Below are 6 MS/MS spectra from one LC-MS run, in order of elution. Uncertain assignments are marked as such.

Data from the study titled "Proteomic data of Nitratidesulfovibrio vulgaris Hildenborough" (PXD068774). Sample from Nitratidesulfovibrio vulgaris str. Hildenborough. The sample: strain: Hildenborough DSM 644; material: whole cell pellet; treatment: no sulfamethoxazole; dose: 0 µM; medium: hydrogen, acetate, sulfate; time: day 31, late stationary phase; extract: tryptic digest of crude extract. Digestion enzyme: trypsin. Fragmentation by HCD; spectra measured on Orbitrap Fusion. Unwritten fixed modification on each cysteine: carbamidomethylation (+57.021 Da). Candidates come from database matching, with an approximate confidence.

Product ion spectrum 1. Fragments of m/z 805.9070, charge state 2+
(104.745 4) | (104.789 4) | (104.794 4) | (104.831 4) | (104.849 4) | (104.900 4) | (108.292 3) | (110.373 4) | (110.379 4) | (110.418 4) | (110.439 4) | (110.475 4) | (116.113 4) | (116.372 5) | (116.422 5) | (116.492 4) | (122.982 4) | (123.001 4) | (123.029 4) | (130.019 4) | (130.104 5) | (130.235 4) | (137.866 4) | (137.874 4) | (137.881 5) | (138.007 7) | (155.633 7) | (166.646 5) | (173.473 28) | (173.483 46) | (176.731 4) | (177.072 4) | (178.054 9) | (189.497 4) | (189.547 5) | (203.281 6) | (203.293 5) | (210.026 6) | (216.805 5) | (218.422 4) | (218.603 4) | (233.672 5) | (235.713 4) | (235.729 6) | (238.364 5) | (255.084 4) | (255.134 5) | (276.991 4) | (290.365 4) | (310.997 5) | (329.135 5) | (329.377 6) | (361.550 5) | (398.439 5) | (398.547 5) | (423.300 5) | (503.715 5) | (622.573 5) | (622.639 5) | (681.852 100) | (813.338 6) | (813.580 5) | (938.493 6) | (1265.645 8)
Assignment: FTPPTEYNVTQSVK
Estimated confidence: 0.60
Labelled peaks:
(104.745 4) none | (104.789 4) none | (104.794 4) none | (104.831 4) none | (104.849 4) none | (104.900 4) none | (108.292 3) none | (110.373 4) none | (110.379 4) none | (110.418 4) none | (110.439 4) none | (110.475 4) none | (116.113 4) none | (116.372 5) none | (116.422 5) none | (116.492 4) none | (122.982 4) none | (123.001 4) none | (123.029 4) none | (130.019 4) none | (130.104 5) none | (130.235 4) none | (137.866 4) none | (137.874 4) none | (137.881 5) none | (138.007 7) none | (155.633 7) none | (166.646 5) none | (173.473 28) none | (173.483 46) none | (176.731 4) none | (177.072 4) none | (178.054 9) none | (189.497 4) none | (189.547 5) none | (203.281 6) none | (203.293 5) none | (210.026 6) none | (216.805 5) none | (218.422 4) none | (218.603 4) none | (233.672 5) none | (235.713 4) none | (235.729 6) none | (238.364 5) none | (255.084 4) none | (255.134 5) none | (276.991 4) none | (290.365 4) none | (310.997 5) none | (329.135 5) none | (329.377 6) none | (361.550 5) none | (398.439 5) none | (398.547 5) none | (423.300 5) none | (503.715 5) none | (622.573 5) none | (622.639 5) none | (681.852 100) y12²⁺ | (813.338 6) none | (813.580 5) none | (938.493 6) y8 | (1265.645 8) y11

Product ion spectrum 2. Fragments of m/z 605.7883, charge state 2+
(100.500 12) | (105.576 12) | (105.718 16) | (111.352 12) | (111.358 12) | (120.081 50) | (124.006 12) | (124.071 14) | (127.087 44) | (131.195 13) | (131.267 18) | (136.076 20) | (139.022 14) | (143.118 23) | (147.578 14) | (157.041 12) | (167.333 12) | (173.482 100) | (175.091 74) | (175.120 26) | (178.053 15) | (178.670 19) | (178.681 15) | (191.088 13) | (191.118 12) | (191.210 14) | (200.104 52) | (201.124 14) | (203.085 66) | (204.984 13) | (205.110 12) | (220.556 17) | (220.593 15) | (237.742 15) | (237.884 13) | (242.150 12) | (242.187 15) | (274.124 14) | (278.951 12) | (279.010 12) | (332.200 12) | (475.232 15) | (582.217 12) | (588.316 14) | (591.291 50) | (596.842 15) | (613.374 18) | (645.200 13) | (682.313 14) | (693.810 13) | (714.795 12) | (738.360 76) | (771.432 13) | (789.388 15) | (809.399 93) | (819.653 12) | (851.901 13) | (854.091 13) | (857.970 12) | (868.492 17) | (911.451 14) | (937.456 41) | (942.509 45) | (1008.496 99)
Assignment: AMAQAFTWER
Estimated confidence: 0.99
Modified residues: none
Precursor mass error: +1.6 ppm
Matched intensity: 39%
Source protein: Glycogen synthase (glgA, Q729V4)
Labelled peaks:
(100.500 12) none | (105.576 12) none | (105.718 16) none | (111.352 12) none | (111.358 12) none | (120.081 50) imm(F) | (124.006 12) none | (124.071 14) none | (127.087 44) none | (131.195 13) none | (131.267 18) none | (136.076 20) none | (139.022 14) none | (143.118 23) none | (147.578 14) none | (157.041 12) none | (167.333 12) none | (173.482 100) none | (175.091 74) a2 | (175.120 26) y1 | (178.053 15) none | (178.670 19) none | (178.681 15) none | (191.088 13) none | (191.118 12) none | (191.210 14) none | (200.104 52) none | (201.124 14) none | (203.085 66) b2 | (204.984 13) none | (205.110 12) none | (220.556 17) none | (220.593 15) none | (237.742 15) none | (237.884 13) none | (242.150 12) none | (242.187 15) none | (274.124 14) b3 | (278.951 12) none | (279.010 12) none | (332.200 12) none | (475.232 15) none | (582.217 12) none | (588.316 14) none | (591.291 50) y4 | (596.842 15) none | (613.374 18) none | (645.200 13) none | (682.313 14) none | (693.810 13) none | (714.795 12) none | (738.360 76) y5 | (771.432 13) none | (789.388 15) none | (809.399 93) y6 | (819.653 12) none | (851.901 13) none | (854.091 13) none | (857.970 12) none | (868.492 17) none | (911.451 14) none | (937.456 41) y7 | (942.509 45) none | (1008.496 99) y8

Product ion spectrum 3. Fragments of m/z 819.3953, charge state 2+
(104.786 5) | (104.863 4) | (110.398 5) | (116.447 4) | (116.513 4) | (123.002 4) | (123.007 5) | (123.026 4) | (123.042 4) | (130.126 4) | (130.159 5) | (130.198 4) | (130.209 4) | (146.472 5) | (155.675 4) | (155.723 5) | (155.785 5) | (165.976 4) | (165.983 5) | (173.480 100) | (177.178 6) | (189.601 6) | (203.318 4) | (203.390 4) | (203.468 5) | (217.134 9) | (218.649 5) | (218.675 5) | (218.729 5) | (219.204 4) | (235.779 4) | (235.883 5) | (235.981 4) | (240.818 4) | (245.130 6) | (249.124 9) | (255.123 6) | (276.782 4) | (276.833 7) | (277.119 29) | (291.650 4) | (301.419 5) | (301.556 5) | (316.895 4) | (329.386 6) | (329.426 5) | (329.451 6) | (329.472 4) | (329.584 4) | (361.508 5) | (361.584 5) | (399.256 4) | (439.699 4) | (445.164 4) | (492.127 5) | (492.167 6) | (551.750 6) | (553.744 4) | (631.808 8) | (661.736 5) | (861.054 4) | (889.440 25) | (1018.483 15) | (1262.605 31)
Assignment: EFVPFEGTAAELGDR
Estimated confidence: 0.90
Modified residues: none
Precursor mass error: +1.7 ppm
Matched intensity: 24%
Source protein: Phenylalanine--tRNA ligase beta subunit (pheT, Q728S0)
Labelled peaks:
(104.786 5) none | (104.863 4) none | (110.398 5) none | (116.447 4) none | (116.513 4) none | (123.002 4) none | (123.007 5) none | (123.026 4) none | (123.042 4) none | (130.126 4) none | (130.159 5) none | (130.198 4) none | (130.209 4) none | (146.472 5) none | (155.675 4) none | (155.723 5) none | (155.785 5) none | (165.976 4) none | (165.983 5) none | (173.480 100) none | (177.178 6) none | (189.601 6) none | (203.318 4) none | (203.390 4) none | (203.468 5) none | (217.134 9) none | (218.649 5) none | (218.675 5) none | (218.729 5) none | (219.204 4) none | (235.779 4) none | (235.883 5) none | (235.981 4) none | (240.818 4) none | (245.130 6) none | (249.124 9) a2 | (255.123 6) none | (276.782 4) none | (276.833 7) none | (277.119 29) b2 | (291.650 4) none | (301.419 5) none | (301.556 5) none | (316.895 4) none | (329.386 6) none | (329.426 5) none | (329.451 6) none | (329.472 4) none | (329.584 4) none | (361.508 5) none | (361.584 5) none | (399.256 4) none | (439.699 4) none | (445.164 4) none | (492.127 5) none | (492.167 6) none | (551.750 6) none | (553.744 4) none | (631.808 8) y12²⁺ | (661.736 5) none | (861.054 4) none | (889.440 25) y9 | (1018.483 15) y10 | (1262.605 31) y12

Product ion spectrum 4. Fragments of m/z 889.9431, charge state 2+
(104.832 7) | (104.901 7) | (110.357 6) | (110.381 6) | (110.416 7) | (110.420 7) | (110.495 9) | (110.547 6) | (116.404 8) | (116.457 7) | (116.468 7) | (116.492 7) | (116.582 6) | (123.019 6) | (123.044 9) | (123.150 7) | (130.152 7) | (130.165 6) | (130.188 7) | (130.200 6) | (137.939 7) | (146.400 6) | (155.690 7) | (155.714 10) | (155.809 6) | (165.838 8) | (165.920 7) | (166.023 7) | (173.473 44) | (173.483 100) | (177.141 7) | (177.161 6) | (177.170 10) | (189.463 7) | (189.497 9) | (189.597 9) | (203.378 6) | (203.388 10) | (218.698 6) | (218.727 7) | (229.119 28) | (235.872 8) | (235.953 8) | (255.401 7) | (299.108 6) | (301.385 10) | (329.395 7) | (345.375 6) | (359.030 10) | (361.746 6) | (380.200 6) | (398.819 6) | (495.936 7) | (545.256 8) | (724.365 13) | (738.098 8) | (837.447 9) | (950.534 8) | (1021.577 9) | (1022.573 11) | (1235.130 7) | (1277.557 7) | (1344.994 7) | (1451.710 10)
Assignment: VEVDGEEALLTATEFR
Estimated confidence: 0.90
Modified residues: none
Precursor mass error: -1.0 ppm
Matched intensity: 14%
Source protein: Phosphate regulon transcriptional regulatory protein PhoB (phoB, Q72D47)
Labelled peaks:
(104.832 7) none | (104.901 7) none | (110.357 6) none | (110.381 6) none | (110.416 7) none | (110.420 7) none | (110.495 9) none | (110.547 6) none | (116.404 8) none | (116.457 7) none | (116.468 7) none | (116.492 7) none | (116.582 6) none | (123.019 6) none | (123.044 9) none | (123.150 7) none | (130.152 7) none | (130.165 6) none | (130.188 7) none | (130.200 6) none | (137.939 7) none | (146.400 6) none | (155.690 7) none | (155.714 10) none | (155.809 6) none | (165.838 8) none | (165.920 7) none | (166.023 7) none | (173.473 44) none | (173.483 100) none | (177.141 7) none | (177.161 6) none | (177.170 10) none | (189.463 7) none | (189.497 9) none | (189.597 9) none | (203.378 6) none | (203.388 10) none | (218.698 6) none | (218.727 7) none | (229.119 28) b2 | (235.872 8) none | (235.953 8) none | (255.401 7) none | (299.108 6) none | (301.385 10) none | (329.395 7) none | (345.375 6) none | (359.030 10) none | (361.746 6) none | (380.200 6) none | (398.819 6) none | (495.936 7) none | (545.256 8) none | (724.365 13) y6 | (738.098 8) none | (837.447 9) y7 | (950.534 8) y8 | (1021.577 9) y9 | (1022.573 11) y9+i | (1235.130 7) none | (1277.557 7) none | (1344.994 7) none | (1451.710 10) y13

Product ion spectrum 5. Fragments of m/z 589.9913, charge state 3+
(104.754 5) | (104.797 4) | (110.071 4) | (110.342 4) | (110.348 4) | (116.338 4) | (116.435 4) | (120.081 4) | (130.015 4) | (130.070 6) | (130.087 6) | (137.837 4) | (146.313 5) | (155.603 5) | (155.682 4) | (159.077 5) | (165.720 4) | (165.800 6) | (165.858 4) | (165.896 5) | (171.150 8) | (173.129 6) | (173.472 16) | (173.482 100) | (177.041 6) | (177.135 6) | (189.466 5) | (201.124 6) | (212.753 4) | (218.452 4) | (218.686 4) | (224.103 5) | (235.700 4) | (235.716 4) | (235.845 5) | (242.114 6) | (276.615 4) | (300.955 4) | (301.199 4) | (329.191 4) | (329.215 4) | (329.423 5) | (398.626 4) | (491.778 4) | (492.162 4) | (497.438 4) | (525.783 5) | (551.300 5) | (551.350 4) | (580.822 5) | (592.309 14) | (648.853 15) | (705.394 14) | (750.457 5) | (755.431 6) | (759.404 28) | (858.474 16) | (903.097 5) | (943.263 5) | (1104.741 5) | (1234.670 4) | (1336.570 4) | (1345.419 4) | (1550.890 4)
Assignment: GTTVLLTSHVVQELDR
Estimated confidence: 0.90
Modified residues: none
Precursor mass error: -0.3 ppm
Matched intensity: 23%
Source protein: ABC transporter, ATP-binding protein (DVU_2380, Q729H1)
Labelled peaks:
(104.754 5) none | (104.797 4) none | (110.071 4) imm(H) | (110.342 4) none | (110.348 4) none | (116.338 4) none | (116.435 4) none | (120.081 4) none | (130.015 4) none | (130.070 6) none | (130.087 6) none | (137.837 4) none | (146.313 5) none | (155.603 5) none | (155.682 4) none | (159.077 5) b2 | (165.720 4) none | (165.800 6) none | (165.858 4) none | (165.896 5) none | (171.150 8) none | (173.129 6) none | (173.472 16) none | (173.482 100) none | (177.041 6) none | (177.135 6) none | (189.466 5) none | (201.124 6) none | (212.753 4) none | (218.452 4) none | (218.686 4) none | (224.103 5) none | (235.700 4) none | (235.716 4) none | (235.845 5) none | (242.114 6) b3-H2O | (276.615 4) none | (300.955 4) none | (301.199 4) none | (329.191 4) none | (329.215 4) none | (329.423 5) none | (398.626 4) none | (491.778 4) none | (492.162 4) none | (497.438 4) none | (525.783 5) none | (551.300 5) none | (551.350 4) none | (580.822 5) none | (592.309 14) y10²⁺ | (648.853 15) y11²⁺ | (705.394 14) y12²⁺ | (750.457 5) none | (755.431 6) b8-H2O | (759.404 28) y6 | (858.474 16) y7 | (903.097 5) none | (943.263 5) none | (1104.741 5) none | (1234.670 4) none | (1336.570 4) none | (1345.419 4) none | (1550.890 4) none

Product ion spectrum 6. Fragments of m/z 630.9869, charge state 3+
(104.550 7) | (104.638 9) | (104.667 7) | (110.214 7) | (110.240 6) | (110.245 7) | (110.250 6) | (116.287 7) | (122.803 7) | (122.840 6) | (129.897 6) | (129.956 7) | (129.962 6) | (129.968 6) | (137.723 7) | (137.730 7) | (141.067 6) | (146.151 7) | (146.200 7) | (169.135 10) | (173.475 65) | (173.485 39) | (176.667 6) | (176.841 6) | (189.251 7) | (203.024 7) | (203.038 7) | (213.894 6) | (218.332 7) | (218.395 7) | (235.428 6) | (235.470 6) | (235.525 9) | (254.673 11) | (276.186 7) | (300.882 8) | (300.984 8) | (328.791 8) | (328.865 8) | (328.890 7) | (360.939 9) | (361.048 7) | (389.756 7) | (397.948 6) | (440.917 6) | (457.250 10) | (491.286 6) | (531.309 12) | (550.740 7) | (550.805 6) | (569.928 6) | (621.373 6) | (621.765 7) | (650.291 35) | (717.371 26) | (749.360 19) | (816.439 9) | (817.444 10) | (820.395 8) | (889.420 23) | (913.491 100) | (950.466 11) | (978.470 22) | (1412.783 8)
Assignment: RDGSSFVASAPVADWVAR
Estimated confidence: 0.90
Modified residues: none
Precursor mass error: +0.2 ppm
Matched intensity: 37%
Source protein: Lipoprotein, putative (DVU_0761, Q72E18)
Labelled peaks:
(104.550 7) none | (104.638 9) none | (104.667 7) none | (110.214 7) none | (110.240 6) none | (110.245 7) none | (110.250 6) none | (116.287 7) none | (122.803 7) none | (122.840 6) none | (129.897 6) none | (129.956 7) none | (129.962 6) none | (129.968 6) none | (137.723 7) none | (137.730 7) none | (141.067 6) none | (146.151 7) none | (146.200 7) none | (169.135 10) none | (173.475 65) none | (173.485 39) none | (176.667 6) none | (176.841 6) none | (189.251 7) none | (203.024 7) none | (203.038 7) none | (213.894 6) none | (218.332 7) none | (218.395 7) none | (235.428 6) none | (235.470 6) none | (235.525 9) none | (254.673 11) none | (276.186 7) none | (300.882 8) none | (300.984 8) none | (328.791 8) none | (328.865 8) none | (328.890 7) none | (360.939 9) none | (361.048 7) none | (389.756 7) none | (397.948 6) none | (440.917 6) none | (457.250 10) y8²⁺ | (491.286 6) none | (531.309 12) y4 | (550.740 7) none | (550.805 6) none | (569.928 6) none | (621.373 6) none | (621.765 7) none | (650.291 35) b6 | (717.371 26) y6 | (749.360 19) b7 | (816.439 9) y7 | (817.444 10) y7+i | (820.395 8) b8 | (889.420 23) b9-H2O | (913.491 100) y8 | (950.466 11) none | (978.470 22) b10 | (1412.783 8) none